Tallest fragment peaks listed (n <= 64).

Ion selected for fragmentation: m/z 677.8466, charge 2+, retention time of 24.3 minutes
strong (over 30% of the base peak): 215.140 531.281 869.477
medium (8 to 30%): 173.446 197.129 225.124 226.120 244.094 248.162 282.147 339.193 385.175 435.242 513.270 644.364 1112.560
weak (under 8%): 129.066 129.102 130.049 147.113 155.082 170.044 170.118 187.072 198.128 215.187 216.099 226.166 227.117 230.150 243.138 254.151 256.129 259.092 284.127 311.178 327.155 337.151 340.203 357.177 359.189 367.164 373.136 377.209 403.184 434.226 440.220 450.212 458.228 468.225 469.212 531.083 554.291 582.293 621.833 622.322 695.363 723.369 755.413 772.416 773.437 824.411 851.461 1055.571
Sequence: EIGGEPQIPGETK 99%
Modifications: none; Molecular formula: C58H95N15O22; Mass error: +0.8 ppm; Intensity explained: 77%; Bond coverage: 10 of 12; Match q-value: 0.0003; From protein: Lipoprotein (HMPREF0397_1166, D5RD81); Position in protein: 34-46; Species: Fusobacterium nucleatum; Precursor neutral mass: 1353.679 Da
Peak assignments: 147.11 = y1, 248.16 = y2, 377.21 = y3, 434.23 = y4, 531.28 = y5, 644.36 = y6, 772.42 = y7, 869.48 = y8, 435.24 = y8++, 1112.56 = y11, 243.14 = b2, 357.18 = b4, 824.41 = b8, 129.10 = y1-H2O, 230.15 = y2-H2O, 359.19 = y3-H2O, 513.27 = y5-H2O, 851.46 = y8-H2O, 225.12 = b2-H2O, 282.15 = b3-H2O, 215.14 = a2, 155.08 = internal PG, 187.07 = internal GE, 226.12 = internal PQ, 244.09 = internal GGE, 284.13 = internal GEP, 385.18 = internal PGET, 622.32 = internal PQIPGE

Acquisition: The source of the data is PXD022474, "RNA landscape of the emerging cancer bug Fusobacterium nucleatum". The sample comes from Fusobacterium nucleatum subsp. nucleatum ATCC 23726. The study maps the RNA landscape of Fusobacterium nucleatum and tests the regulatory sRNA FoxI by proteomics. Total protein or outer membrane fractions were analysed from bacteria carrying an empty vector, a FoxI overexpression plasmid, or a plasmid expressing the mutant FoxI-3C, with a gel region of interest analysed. The protease used was trypsin. Mass spectrometer Orbitrap Fusion, fragmentation HCD.